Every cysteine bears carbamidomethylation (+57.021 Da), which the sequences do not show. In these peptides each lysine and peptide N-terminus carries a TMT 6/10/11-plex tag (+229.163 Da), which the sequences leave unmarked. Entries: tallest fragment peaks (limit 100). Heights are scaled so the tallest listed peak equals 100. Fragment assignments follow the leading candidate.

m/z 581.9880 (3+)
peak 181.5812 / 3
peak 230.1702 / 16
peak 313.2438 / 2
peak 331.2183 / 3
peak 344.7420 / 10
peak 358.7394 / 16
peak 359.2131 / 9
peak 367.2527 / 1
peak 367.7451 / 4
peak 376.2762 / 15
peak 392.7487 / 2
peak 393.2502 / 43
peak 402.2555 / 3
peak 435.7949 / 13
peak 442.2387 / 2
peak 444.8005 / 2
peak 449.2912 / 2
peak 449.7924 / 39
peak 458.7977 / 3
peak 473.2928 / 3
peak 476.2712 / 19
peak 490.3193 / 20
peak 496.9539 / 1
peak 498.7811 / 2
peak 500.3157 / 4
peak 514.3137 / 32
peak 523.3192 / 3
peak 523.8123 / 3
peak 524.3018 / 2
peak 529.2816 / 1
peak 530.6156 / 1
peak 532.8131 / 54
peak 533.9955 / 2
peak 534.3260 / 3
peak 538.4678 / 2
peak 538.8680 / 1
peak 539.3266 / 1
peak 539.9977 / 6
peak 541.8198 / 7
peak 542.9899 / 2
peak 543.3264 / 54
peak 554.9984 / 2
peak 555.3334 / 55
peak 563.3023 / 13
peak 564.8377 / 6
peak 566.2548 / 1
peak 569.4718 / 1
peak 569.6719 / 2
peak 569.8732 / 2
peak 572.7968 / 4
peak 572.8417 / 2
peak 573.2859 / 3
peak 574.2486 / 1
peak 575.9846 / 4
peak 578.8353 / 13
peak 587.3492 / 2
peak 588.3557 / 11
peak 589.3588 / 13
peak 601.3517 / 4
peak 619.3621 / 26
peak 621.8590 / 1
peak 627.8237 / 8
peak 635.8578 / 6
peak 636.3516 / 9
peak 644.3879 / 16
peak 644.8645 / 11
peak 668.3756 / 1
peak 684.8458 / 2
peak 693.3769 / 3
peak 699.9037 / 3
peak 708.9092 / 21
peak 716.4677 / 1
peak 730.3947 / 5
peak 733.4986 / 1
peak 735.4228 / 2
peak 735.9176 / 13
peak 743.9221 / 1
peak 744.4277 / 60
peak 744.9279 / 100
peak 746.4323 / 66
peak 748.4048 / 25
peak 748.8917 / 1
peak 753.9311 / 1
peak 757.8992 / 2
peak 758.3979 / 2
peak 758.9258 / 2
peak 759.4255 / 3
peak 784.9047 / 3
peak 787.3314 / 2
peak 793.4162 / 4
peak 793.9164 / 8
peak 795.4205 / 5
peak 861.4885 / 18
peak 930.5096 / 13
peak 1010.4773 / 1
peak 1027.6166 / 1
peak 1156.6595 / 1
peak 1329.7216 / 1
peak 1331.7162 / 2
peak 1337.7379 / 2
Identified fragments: cleaved tag (230.1702), a1 (331.2183), b2 2+ (358.7394), b1 (359.2131), y1 (376.2762), b3-H3PO4 2+ (393.2502), b3 2+ (442.2387), b4-H3PO4 2+ (449.7924), y2-NH3 (473.2928), y2 (490.3193), b4 2+ (498.7811), b5-H3PO4 2+ (514.3137), b5 2+ (563.3023), prec-H2O 3+ (575.9846), b6-H3PO4 2+ (578.8353), y3-H2O (601.3517), y3 (619.3621), b6 2+ (627.8237), b7-H3PO4 2+ (635.8578), y7-H3PO4 2+ (644.3879), b7 2+ (684.8458), y7 2+ (693.3769), b2 (716.4677), y4-H2O (730.3947), y4 (748.4048), y5 (861.4885), y6-H3PO4 (930.5096), y6-H2O (1010.4773), b5-H3PO4 (1027.6166), b6-H3PO4 (1156.6595)
Best match: EKS[+79.9663]IEENK, probability 99%
Modified residues: phosphorylation on S3 | Chemical formula: C64[13C]12H130N14[15N]3O26P | Calculated monoisotopic mass: 1742.9424 Da | Error: -0.1 ppm | Intensity explained: 36% | Protein: Alanine--tRNA ligase (PF3D7_1367700, Q8ID31) | Location: 925-932

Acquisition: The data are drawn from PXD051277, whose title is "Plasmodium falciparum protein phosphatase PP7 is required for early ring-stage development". This one is from Plasmodium falciparum 3D7. Sample conditions: strain: 3D7 DiCre PP7-HA:loxP; material: schizonts (saponin-lysed parasite pellet); medium: RPMI 1640 with Albumax II in human erythrocytes; extract: SMOAC phosphopeptide enrichment, basic reversed-phase fractionation; tmt channels: vehicle (DMSO) vs rapamycin-induced PP7 disruption, 5 each; fraction: fraction 4. Cleaved with trypsin. Acquisition details: instrument Orbitrap Eclipse, fragmentation CID.